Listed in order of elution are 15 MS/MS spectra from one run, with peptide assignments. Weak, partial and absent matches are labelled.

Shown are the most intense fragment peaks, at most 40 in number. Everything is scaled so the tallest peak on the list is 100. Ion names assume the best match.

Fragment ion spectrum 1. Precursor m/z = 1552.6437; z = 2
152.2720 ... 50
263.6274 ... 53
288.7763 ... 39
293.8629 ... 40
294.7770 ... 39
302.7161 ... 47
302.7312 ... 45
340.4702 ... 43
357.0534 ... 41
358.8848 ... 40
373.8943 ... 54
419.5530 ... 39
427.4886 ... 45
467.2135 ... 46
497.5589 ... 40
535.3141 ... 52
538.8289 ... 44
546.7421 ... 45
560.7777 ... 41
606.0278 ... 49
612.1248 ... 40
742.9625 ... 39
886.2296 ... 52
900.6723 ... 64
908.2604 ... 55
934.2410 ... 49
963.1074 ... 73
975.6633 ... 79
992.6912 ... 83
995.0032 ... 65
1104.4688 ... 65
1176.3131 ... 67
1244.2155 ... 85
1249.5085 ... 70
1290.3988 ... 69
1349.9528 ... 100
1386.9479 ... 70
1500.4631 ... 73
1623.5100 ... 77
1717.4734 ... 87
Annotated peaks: no ion series assigned
Assignment: unknown

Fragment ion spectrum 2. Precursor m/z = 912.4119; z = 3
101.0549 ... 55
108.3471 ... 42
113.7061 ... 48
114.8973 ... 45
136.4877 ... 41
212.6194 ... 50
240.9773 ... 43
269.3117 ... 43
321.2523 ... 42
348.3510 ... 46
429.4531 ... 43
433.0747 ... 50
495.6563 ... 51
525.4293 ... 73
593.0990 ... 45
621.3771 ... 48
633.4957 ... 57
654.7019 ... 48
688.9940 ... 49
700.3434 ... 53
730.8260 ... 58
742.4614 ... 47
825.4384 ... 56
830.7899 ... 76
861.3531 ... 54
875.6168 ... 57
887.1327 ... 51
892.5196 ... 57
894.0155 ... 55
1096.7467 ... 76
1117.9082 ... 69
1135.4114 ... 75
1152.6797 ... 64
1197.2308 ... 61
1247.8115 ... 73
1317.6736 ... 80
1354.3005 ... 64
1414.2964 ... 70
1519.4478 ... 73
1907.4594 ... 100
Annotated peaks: 621.3771: y4; 700.3434: y10(2+)
Assignment: [+229.1629]-DGQESYSPQDMWVSDC[+57.0215]SSAK[+229.1629]
Estimated confidence: 0.50

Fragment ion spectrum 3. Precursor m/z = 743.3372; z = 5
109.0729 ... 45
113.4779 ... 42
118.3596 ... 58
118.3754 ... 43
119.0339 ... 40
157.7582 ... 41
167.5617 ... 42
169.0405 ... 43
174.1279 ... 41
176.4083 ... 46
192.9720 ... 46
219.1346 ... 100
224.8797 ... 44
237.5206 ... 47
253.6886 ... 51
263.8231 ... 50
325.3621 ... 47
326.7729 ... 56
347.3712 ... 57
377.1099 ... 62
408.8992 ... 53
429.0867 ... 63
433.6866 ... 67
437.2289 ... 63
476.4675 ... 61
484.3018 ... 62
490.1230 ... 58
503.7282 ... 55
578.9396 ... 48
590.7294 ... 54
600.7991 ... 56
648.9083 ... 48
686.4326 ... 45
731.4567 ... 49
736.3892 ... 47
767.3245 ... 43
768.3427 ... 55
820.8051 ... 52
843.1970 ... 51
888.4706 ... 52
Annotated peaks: no ion series assigned
Assignment: unknown

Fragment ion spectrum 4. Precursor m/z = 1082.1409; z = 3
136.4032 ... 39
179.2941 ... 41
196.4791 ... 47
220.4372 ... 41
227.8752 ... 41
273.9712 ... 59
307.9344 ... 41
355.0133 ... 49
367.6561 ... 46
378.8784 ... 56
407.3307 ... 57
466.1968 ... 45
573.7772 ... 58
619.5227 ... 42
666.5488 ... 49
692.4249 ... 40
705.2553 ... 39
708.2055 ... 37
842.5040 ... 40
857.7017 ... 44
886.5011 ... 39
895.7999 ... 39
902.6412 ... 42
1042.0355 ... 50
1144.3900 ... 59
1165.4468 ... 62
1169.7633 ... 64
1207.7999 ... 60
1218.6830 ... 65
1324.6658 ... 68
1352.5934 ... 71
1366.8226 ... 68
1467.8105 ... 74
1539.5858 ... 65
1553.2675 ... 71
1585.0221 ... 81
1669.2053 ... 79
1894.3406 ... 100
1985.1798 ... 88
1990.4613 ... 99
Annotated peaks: no ion series assigned
Assignment: no reliable match

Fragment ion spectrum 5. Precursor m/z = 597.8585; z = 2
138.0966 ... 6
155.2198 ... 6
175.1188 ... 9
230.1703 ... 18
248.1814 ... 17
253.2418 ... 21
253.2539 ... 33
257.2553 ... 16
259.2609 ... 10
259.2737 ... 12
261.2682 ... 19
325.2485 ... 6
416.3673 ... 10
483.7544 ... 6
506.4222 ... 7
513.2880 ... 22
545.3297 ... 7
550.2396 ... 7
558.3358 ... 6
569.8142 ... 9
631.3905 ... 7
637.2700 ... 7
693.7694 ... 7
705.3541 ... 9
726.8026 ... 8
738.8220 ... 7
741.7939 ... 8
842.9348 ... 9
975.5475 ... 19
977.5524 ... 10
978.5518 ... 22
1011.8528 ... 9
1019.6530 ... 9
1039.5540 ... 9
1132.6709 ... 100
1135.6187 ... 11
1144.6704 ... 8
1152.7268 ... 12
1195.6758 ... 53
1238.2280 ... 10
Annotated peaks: no ion series assigned
Assignment: unidentified

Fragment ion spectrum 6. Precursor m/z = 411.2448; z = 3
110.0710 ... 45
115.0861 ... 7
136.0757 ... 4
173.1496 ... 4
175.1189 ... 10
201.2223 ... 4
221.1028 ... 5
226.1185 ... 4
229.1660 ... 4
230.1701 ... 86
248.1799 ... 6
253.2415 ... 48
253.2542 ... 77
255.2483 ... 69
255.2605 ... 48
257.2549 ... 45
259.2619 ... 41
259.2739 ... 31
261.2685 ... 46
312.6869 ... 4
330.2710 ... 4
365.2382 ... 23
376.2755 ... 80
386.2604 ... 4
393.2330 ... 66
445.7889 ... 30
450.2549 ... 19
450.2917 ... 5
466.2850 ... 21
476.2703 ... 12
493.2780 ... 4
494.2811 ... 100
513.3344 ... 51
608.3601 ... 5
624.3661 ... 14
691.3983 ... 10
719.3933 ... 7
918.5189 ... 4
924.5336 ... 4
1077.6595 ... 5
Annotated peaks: no ion series assigned
Assignment: unassigned

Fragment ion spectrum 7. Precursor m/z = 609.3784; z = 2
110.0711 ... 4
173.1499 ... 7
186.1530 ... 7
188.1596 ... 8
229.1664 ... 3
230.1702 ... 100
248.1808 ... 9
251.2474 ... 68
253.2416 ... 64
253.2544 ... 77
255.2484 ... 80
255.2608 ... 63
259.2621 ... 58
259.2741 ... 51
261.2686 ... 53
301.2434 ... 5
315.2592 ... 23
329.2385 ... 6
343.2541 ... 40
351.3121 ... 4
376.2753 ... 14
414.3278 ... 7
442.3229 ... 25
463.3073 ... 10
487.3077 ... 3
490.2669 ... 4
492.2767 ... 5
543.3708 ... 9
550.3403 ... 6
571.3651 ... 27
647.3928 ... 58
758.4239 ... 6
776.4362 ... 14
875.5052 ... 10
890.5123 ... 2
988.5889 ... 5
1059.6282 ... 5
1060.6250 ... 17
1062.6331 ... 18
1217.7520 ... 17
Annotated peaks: 230.1702: cleaved tag; 315.2592: a1; 343.2541: b1; 376.2753: y1; 414.3278: a2; 442.3229: b2; 463.3073: y2; 543.3708: a3; 550.3403: y3; 571.3651: b3; 647.3928: y4; 758.4239: y5-H2O; 776.4362: y5; 875.5052: y6; 1217.7520: precursor
Assignment: [+229.1629]-LVEPSSK[+229.1629]
Estimated confidence: 0.95
PTMs: a TMT 6/10/11-plex tag on the N-terminus and a TMT 6/10/11-plex tag on K7 | Elemental formula: C49[13C]8H98N10[15N]2O16

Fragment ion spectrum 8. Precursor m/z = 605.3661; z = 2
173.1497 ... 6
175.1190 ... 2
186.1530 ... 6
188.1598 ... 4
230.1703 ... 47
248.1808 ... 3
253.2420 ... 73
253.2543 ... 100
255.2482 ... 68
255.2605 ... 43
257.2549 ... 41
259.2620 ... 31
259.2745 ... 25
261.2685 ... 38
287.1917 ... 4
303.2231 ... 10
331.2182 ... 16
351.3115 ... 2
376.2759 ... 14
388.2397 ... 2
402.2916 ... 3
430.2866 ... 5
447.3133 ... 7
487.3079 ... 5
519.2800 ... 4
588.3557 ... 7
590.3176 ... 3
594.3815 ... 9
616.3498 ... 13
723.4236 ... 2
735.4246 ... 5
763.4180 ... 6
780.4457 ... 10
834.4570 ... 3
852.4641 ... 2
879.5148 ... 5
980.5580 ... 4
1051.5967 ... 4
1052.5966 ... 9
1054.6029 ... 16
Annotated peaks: 230.1703: cleaved tag; 303.2231: a1; 331.2182: b1; 376.2759: y1; 402.2916: a2; 430.2866: b2; 447.3133: y2; 487.3079: b3; 588.3557: a4; 594.3815: y3; 616.3498: b4; 723.4236: y4; 735.4246: a5; 763.4180: b5; 780.4457: y5; 834.4570: b6; 879.5148: y6
Assignment: [+229.1629]-TVGEFAK[+229.1629]
Estimated confidence: 0.95
PTMs: a TMT 6/10/11-plex tag on the N-terminus and a TMT 6/10/11-plex tag on K7 | Elemental formula: C50[13C]8H94N10[15N]2O15

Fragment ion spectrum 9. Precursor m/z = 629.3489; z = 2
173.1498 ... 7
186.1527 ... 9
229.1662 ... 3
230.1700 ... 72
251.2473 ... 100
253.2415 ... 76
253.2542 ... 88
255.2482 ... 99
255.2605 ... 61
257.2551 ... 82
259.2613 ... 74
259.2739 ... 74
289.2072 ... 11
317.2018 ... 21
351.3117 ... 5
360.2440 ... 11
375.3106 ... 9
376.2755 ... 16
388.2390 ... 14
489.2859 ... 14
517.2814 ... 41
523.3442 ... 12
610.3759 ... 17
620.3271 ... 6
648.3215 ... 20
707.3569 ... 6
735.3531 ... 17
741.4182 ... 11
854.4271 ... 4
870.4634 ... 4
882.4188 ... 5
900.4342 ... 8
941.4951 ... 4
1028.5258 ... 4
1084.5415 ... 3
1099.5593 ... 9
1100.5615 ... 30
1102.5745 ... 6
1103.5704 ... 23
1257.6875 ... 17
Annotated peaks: 230.1700: cleaved tag; 289.2072: a1; 317.2018: b1; 360.2440: a2; 376.2755: y1; 388.2390: b2; 489.2859: a3; 517.2814: b3; 523.3442: y2; 610.3759: y3; 620.3271: a4; 648.3215: b4; 707.3569: a5; 735.3531: b5; 741.4182: y4; 854.4271: a6; 870.4634: y5; 882.4188: b6; 941.4951: y6; 1257.6875: precursor
Assignment: [+229.1629]-SAEMSFK[+229.1629]
Estimated confidence: 0.90
PTMs: a TMT 6/10/11-plex tag on the N-terminus and a TMT 6/10/11-plex tag on K7 | Elemental formula: C50[13C]8H94N10[15N]2O16S

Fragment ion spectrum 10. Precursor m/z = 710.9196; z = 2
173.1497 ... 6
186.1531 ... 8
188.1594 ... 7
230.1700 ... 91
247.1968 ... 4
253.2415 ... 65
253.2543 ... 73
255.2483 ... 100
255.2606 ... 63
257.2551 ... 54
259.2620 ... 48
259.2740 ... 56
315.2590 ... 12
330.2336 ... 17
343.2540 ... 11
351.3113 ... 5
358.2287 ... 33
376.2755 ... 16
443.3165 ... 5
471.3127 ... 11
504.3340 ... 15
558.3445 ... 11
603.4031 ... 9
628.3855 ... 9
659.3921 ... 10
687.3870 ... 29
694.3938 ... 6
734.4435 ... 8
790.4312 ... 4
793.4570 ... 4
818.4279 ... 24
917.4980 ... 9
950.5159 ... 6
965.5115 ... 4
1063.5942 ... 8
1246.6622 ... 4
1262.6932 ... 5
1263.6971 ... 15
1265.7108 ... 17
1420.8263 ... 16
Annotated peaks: no ion series assigned
Assignment: unassigned

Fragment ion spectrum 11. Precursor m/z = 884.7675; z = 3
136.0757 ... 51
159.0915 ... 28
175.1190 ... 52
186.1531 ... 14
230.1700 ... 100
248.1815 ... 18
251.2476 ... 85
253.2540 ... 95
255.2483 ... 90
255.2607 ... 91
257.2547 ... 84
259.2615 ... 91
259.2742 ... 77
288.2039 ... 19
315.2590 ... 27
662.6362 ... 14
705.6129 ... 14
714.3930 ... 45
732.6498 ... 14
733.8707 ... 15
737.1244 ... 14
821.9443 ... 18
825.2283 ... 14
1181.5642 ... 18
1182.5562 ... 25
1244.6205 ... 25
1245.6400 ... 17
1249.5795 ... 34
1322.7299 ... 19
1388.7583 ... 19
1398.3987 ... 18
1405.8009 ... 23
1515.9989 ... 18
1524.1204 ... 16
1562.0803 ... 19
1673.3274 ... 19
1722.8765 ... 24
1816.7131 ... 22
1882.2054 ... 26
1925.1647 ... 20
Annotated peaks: no ion series assigned
Assignment: not identified

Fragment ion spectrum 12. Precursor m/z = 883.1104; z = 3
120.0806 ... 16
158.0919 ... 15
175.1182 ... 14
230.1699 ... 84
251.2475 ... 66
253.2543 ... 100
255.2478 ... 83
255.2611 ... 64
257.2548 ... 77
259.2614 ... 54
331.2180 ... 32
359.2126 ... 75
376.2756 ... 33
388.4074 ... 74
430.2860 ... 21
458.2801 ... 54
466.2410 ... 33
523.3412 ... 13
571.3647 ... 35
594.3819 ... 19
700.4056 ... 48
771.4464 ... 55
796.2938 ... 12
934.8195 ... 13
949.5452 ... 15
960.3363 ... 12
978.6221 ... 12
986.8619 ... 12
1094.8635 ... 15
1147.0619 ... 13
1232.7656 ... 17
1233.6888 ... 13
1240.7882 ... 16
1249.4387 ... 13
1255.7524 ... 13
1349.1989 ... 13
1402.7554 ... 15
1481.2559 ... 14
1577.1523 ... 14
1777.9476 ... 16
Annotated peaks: no ion series assigned
Assignment: no reliable match

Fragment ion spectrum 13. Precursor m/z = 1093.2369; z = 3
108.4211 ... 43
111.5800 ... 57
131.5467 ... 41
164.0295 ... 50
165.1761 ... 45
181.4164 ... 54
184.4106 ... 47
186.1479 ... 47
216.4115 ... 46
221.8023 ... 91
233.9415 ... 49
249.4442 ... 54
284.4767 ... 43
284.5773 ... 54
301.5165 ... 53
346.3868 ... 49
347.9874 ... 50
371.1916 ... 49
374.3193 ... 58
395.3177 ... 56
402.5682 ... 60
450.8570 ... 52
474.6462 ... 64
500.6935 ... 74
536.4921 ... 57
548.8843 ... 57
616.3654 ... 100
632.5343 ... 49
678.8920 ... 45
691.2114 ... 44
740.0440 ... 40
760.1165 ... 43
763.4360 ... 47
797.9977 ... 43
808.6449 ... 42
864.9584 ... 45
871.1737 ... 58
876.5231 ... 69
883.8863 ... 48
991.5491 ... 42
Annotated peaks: 616.3654: b3; 876.5231: b5; 991.5491: b6
Assignment: [+229.1629]-LIC[+57.0215]LFDNEEVGSQSAQGAASTLQELVLR
Estimated confidence: 0.60

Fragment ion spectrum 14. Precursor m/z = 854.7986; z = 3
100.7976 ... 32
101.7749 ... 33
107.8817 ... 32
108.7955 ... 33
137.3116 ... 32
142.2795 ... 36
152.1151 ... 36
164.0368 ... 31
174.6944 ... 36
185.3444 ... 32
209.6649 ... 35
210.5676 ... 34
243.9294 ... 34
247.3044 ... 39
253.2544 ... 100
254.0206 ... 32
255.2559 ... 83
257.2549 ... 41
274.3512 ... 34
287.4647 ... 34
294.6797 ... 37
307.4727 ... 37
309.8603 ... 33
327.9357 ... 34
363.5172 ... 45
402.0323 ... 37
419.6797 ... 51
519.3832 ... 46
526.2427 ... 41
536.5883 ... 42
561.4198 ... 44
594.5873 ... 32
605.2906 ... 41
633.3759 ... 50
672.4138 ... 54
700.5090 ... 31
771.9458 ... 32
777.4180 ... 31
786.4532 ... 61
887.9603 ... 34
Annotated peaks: 633.3759: y4; 672.4138: b4; 786.4532: b5
Assignment: [+229.1629]-ISEINVDLESIMDQLGEAK[+229.1629]
Estimated confidence: 0.50

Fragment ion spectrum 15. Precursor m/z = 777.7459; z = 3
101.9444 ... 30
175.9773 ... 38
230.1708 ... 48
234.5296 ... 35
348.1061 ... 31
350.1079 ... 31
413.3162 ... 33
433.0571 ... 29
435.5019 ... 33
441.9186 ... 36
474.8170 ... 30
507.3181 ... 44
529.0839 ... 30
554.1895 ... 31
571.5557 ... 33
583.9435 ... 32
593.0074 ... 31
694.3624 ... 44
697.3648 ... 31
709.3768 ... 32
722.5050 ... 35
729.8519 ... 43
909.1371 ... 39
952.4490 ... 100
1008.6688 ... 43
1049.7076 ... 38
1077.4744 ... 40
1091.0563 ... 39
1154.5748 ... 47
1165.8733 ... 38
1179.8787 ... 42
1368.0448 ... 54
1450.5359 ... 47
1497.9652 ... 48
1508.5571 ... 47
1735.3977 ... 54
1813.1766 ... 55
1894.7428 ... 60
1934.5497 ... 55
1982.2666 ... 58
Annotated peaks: 230.1708: cleaved tag; 507.3181: y2; 694.3624: b4; 952.4490: b6
Assignment: [+229.1629]-VYSDEELTSIIDMVMK[+229.1629]
Estimated confidence: 0.55

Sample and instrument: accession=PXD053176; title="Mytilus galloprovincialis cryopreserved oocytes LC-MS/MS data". Material from Mytilus galloprovincialis was analysed. Recorded for this sample: material: oocytes; multiplexed conditions: seawater control, DMSO 1.5 M, ethylene glycol 1.5 M, each cryoprotectant with flash freezing or monitored slow freezing; fraction: 5. Digestion was done with trypsin. What were the spectra measured on? LTQ Orbitrap Elite.